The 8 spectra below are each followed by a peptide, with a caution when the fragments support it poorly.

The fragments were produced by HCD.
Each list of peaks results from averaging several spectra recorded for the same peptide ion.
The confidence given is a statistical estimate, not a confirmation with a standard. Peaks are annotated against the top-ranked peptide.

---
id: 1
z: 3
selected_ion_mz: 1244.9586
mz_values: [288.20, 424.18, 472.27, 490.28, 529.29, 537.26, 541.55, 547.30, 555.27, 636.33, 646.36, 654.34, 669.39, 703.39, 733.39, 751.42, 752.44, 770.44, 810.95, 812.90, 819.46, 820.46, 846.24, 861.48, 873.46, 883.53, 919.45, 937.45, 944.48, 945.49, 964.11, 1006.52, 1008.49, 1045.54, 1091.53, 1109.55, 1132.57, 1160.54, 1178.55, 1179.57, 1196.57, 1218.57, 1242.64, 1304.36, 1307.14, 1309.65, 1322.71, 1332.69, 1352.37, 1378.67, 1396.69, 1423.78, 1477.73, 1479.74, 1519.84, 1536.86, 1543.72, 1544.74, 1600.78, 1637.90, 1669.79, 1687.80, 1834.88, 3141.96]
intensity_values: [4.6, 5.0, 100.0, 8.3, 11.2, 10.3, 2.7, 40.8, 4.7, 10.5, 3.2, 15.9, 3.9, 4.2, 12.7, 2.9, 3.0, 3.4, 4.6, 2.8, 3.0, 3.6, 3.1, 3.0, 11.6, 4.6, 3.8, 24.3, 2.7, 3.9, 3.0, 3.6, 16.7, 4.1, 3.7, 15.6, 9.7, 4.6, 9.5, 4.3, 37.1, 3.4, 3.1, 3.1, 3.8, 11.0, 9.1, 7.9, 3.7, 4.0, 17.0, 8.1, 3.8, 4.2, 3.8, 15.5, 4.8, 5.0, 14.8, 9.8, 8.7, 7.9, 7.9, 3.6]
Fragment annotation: 288.20 y2, 490.28 y3, 547.30 y4, 646.36 y5, 733.39 y6, 937.45 y8, 1008.49 y9, 1109.55 y10, 1196.57 y11, 1309.65 y12, 1396.69 y13, 1543.72 y14, 1600.78 y15, 1687.80 y16, 1834.88 y17, 555.27 b6, 654.34 b7, 1322.71 b13, 1423.78 b14, 1536.86 b15, 1637.90 b16, 819.46 b16^2+, 472.27 y3-H2O, 529.29 y4-H2O, 873.46 y8-CH4SO, 919.45 y8-H2O, 944.48 y9-CH4SO, 1045.54 y10-CH4SO, 1091.53 y10-H2O, 1132.57 y11-CH4SO, 1178.55 y11-H2O, 1332.69 y13-CH4SO, 1378.67 y13-H2O, 1479.74 y14-CH4SO, 1669.79 y16-H2O, 424.18 b5-H2O, 537.26 b6-H2O, 636.33 b7-H2O, 861.48 b9-H2O, 703.39 b14-H2O^2+, 1519.84 b15-NH3, 810.95 b16-NH3^2+, 1544.74 y14 M+1
Potential peptides:
* ESGPALVKPTQTLTLTC(+57.02)TFSGFSLSTAGM(+15.99)SVGW(+15.99)IR [almost certain]
Modified residues: carbamidomethylation on C17, oxidation on M29 and oxidation on W33 | Calculated mass: 3731.8539 Da

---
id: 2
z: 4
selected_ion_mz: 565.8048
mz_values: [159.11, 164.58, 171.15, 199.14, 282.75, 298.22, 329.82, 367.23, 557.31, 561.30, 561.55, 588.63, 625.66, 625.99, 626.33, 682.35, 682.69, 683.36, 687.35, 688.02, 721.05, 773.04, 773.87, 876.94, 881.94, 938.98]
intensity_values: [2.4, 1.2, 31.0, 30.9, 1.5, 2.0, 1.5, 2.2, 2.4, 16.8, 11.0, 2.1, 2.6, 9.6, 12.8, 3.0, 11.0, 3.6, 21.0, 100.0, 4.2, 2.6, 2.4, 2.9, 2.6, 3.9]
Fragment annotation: 881.94 y14^2+, 625.99 y15^3+, 688.02 y17^3+, 721.05 y18^3+, 199.14 b2, 367.23 b4-H2O, 171.15 a2, 561.30 prec-H2O^4+, 561.55 prec-NH3^4+, 626.33 y15^3+ M+1
Potential peptides:
* VVSVLTVLHQDW(+15.99)LNGKEYK(+15.99) [about even]
* VVSVLTVLH(+15.99)QDWLNGKEYK(+15.99) [less likely]
The site of the modification is ambiguous.

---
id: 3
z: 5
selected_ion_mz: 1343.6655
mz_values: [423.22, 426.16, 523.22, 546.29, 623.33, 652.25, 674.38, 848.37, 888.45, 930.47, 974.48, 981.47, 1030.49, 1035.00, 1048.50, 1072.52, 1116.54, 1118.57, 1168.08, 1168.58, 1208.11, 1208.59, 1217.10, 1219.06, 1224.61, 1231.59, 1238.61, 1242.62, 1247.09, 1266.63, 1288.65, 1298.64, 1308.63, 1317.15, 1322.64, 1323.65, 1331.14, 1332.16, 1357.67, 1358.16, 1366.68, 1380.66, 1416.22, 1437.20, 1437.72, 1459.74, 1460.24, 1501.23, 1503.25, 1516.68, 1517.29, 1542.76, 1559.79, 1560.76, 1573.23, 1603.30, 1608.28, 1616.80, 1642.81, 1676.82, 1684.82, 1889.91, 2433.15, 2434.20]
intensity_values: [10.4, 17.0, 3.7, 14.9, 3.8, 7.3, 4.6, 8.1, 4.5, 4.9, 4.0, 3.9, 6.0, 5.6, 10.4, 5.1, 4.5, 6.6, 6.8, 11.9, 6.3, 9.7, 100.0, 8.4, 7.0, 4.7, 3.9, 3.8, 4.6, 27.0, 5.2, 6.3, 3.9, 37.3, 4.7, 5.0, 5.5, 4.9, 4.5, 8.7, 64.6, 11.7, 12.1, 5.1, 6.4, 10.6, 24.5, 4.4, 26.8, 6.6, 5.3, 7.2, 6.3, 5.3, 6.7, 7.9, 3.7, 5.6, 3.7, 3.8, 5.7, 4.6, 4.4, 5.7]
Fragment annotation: 546.29 y5, 674.38 y6, 1298.64 y11, 981.47 y17^2+, 1168.58 y21^2+, 2433.15 y22, 1217.10 y22^2+, 1266.63 y23^2+, 1317.15 y24^2+, 1366.68 y25^2+, 1416.22 y26^2+, 1459.74 y27^2+, 1503.25 y28^2+, 1559.79 y29^2+, 1603.30 y30^2+, 1684.82 y31^2+, 426.16 b3, 523.22 b4, 652.25 b5, 848.37 b7, 1048.50 b9, 1247.09 b23^2+, 1331.14 b25^2+, 1380.66 b26^2+, 1437.20 b27^2+, 1072.52 y19-H2O^2+, 1116.54 y20-NH3^2+, 1208.11 y22-H2O^2+, 1208.59 y22-NH3^2+, 1308.63 y24-NH3^2+, 1357.67 y25-H2O^2+, 1358.16 y25-NH3^2+, 1030.49 b9-H2O, 1322.64 b25-NH3^2+, 1608.28 b31-H2O^2+, 1889.91 b36-H2O^2+, 423.22 internal PEPV, 623.33 internal PEPVTV, 1437.72 b27^2+ M+1, 1460.24 y27^2+ M+1
Potential peptides:
* DYFPEPVTVSWNSGALTSGVHTFPAVLQ(+0.98)SSGLYSLSSVVTVPSSSLGTQTYIC(+57.02)NVNHKPSNTK [highly likely]
Modified residues: deamidation on Q28 and carbamidomethylation on C53 | Calculated mass: 6713.2912 Da

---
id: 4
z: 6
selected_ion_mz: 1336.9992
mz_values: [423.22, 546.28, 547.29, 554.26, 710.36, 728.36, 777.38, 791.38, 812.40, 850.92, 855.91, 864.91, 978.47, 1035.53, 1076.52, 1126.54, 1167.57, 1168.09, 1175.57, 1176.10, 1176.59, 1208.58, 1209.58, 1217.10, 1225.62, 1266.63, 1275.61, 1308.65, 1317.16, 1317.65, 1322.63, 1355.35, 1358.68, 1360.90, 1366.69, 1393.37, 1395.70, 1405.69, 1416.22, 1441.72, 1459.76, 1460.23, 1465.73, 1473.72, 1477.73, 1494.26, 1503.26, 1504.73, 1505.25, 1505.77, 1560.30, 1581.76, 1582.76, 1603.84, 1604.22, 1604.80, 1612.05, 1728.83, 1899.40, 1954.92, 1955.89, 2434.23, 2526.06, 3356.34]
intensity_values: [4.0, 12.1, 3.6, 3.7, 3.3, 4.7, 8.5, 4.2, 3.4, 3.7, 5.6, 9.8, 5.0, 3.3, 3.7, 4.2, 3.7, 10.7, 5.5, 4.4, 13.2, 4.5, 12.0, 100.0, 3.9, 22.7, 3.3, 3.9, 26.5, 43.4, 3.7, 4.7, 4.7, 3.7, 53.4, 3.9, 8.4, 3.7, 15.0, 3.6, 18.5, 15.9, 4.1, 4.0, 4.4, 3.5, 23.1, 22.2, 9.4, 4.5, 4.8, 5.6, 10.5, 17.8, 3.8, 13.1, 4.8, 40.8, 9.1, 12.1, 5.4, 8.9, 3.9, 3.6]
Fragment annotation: 546.28 y5, 1217.10 y22^2+, 1266.63 y23^2+, 1317.16 y24^2+, 1366.69 y25^2+, 1416.22 y26^2+, 1459.76 y27^2+, 1503.26 y28^2+, 1076.52 b12, 1175.57 b13, 1581.76 b16, 791.38 b16^2+, 1728.83 b17, 864.91 b17^2+, 1954.92 b19, 1126.54 b22^2+, 1176.10 b23^2+, 1477.73 b29^2+, 1355.35 b40^3+, 1604.80 b47^3+, 1208.58 y22-NH3^2+, 1308.65 y24-NH3^2+, 1494.26 y28-H2O^2+, 728.36 b9-H2O, 855.91 b17-H2O^2+, 1167.57 b23-NH3^2+, 423.22 internal PEPV, 554.26 internal KDYF, 547.29 y5 M+1, 1317.65 y24^2+ M+1, 1582.76 b16 M+1, 1955.89 b19 M+1
Potential peptides:
* STSGGTAALGC(+57.02)LVKDYFPEPVTVSWN(+0.98)SGALTSGVHTFPAVLQSSGLYSLSSVVTVPSSSLGTQTYIC(+57.02)NVNHKPSNTK [less likely]
* STSGGTAALGC(+57.02)LVKDYFPEPVTVSWNSGALTSGVHTFPAVLQ(+0.98)SSGLYSLSSVVTVPSSSLGTQTYIC(+57.02)NVNHKPSNTK [less likely]
The site of the modification is ambiguous.

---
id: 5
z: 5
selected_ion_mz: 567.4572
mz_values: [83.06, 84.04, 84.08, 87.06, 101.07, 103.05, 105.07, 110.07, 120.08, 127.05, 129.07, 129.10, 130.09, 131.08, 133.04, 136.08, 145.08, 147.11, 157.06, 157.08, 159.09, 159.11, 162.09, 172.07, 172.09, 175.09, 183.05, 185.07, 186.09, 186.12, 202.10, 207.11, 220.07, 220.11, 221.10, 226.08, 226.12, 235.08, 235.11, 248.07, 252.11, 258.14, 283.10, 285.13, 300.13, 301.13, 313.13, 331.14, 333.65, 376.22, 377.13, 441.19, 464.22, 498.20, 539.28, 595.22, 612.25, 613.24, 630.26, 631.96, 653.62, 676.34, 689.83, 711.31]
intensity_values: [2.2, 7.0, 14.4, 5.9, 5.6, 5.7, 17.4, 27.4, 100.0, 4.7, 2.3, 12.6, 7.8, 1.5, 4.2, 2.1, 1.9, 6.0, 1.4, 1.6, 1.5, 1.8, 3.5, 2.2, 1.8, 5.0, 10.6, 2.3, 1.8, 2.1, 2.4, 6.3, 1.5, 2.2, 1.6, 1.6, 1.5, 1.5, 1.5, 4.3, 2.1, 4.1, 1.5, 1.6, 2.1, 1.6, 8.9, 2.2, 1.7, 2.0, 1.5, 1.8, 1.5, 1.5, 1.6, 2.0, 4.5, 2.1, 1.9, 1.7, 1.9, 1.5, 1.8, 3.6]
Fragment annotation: 147.11 y1, 376.22 y3, 539.28 y4, 676.34 y5, 226.12 y5^3+, 464.22 y7^2+, 331.14 b2, 630.26 b5, 129.10 y1-H2O, 130.09 y1-NH3, 258.14 y2-NH3, 313.13 b2-H2O, 441.19 b3-H2O, 498.20 b4-H2O, 612.25 b5-H2O, 613.24 b5-NH3, 711.31 b6-H2O, 175.09 a1, 172.07 internal GN, 186.09 internal QG, 207.11 internal FS-CO, 220.07 internal SC(+57.02)-CO, 235.11 internal FS, 248.07 internal SC(+57.02), 252.11 internal HN, 300.13 internal QGN, 301.13 internal HY, 84.04 immonium E-H2O, 84.08 immonium K-NH3, 87.06 immonium N, 101.07 immonium Q, 110.07 immonium H, 120.08 immonium F, 133.04 immonium C(cam), 136.08 immonium Y, 159.09 immonium W
Potential peptides:
* W(+15.99)QQGNVFSC(+57.02)SVM(+15.99)HEALHNHYTQK [more likely than not]
* W(+15.99)QQGNVFSC(+57.02)SVMH(+15.99)EALHNHYTQK [less likely]
The site of the modification is ambiguous.

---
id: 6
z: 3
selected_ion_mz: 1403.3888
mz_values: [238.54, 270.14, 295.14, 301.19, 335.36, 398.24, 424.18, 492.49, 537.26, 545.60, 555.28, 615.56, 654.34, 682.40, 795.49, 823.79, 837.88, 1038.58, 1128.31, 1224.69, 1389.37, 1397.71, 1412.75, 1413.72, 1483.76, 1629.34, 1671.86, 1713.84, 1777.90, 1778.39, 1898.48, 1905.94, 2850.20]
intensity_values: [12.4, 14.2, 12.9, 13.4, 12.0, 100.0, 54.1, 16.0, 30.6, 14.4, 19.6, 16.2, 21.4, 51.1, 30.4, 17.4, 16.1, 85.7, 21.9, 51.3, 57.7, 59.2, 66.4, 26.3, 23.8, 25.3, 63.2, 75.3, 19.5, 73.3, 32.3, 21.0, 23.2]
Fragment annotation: 301.19 y3, 398.24 y4, 682.40 y6, 795.49 y7, 1038.58 y9, 1224.69 y11, 1412.75 y13, 1483.76 y14, 1671.86 y16, 1713.84 y32^2+, 1777.90 y33^2+, 555.28 b6, 654.34 b7, 1905.94 b36^2+, 424.18 b5-H2O, 537.26 b6-H2O, 1397.71 prec-NH3^3+, 1778.39 y33^2+ M+1
Potential peptides:
* ESGPALVKPTQTLTLTC(+57.02)TFSGFSLSTAGMSVGWIRQPPGK [highly likely]
Modified residues: carbamidomethylation on C17 | Calculated mass: 4207.1446 Da

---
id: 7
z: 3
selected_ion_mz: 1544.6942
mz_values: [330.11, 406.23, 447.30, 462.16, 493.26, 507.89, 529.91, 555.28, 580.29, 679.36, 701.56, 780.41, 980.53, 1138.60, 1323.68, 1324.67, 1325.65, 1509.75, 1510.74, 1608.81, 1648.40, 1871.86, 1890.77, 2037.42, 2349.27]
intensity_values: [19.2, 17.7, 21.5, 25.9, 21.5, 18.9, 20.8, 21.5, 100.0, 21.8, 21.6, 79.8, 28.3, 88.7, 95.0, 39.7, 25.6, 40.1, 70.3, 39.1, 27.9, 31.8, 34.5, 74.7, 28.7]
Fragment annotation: 406.23 y4, 493.26 y5, 580.29 y6, 679.36 y7, 780.41 y8, 980.53 y10, 1138.60 y12, 1323.68 y14, 1509.75 y15, 1608.81 y16, 1324.67 y14 M+1, 1325.65 y14 M+2, 1510.74 y15 M+1
Potential peptides:
* VTN(+0.98)MDPADTATYYC(+57.02)ARDMIFNFYFDVWGQGTTVTVSSASTK [less likely]
* VTNMDPADTATYYC(+57.02)ARDMIFN(+0.98)FYFDVWGQGTTVTVSSASTK [less likely]
* VTNMDPADTATYYC(+57.02)ARDMIFNFYFDVWGQ(+0.98)GTTVTVSSASTK [less likely]
* VTNMDPADTATYYC(+57.02)AR(+0.98)DMIFNFYFDVWGQGTTVTVSSASTK [less likely]
The site of the modification is ambiguous.

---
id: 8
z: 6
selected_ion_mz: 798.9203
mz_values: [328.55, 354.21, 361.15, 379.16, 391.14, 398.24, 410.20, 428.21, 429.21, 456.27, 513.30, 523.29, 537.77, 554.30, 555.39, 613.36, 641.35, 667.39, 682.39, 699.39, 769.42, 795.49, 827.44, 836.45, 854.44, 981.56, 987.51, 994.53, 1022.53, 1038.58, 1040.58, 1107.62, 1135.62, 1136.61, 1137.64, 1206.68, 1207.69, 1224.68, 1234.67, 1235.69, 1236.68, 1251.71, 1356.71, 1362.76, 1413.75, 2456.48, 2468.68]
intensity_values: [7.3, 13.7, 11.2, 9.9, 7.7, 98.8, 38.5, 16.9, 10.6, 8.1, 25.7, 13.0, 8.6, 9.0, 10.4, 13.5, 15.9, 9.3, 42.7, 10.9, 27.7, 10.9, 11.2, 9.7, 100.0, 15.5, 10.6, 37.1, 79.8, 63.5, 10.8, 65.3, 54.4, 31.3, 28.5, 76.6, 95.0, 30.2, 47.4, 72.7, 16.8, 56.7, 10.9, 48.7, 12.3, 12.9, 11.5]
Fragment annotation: 398.24 y4, 682.39 y6, 795.49 y7, 981.56 y8, 1038.58 y9, 1137.64 y10, 1224.68 y11, 836.45 y16^2+, 854.44 b8, 1022.53 b10, 1135.62 b11, 1234.67 b12, 1362.76 b13, 1206.68 y11-H2O, 1207.69 y11-NH3, 827.44 y16-H2O^2+, 994.53 a10, 1107.62 a11, 379.16 internal SGFS, 428.21 internal PTQT, 456.27 internal WIR, 513.30 internal GWIR, 429.21 internal PTQT M+1, 1136.61 b11 M+1
Potential peptides:
* Q(-17.03)VTLRESGPALVKPTQTLTLTC(+57.02)TFSGFSLSTAGMSVGWIRQPPGK [highly likely]
Modified residues: cyclisation to pyroglutamate on Q1 and carbamidomethylation on C22 | Calculated mass: 4787.4779 Da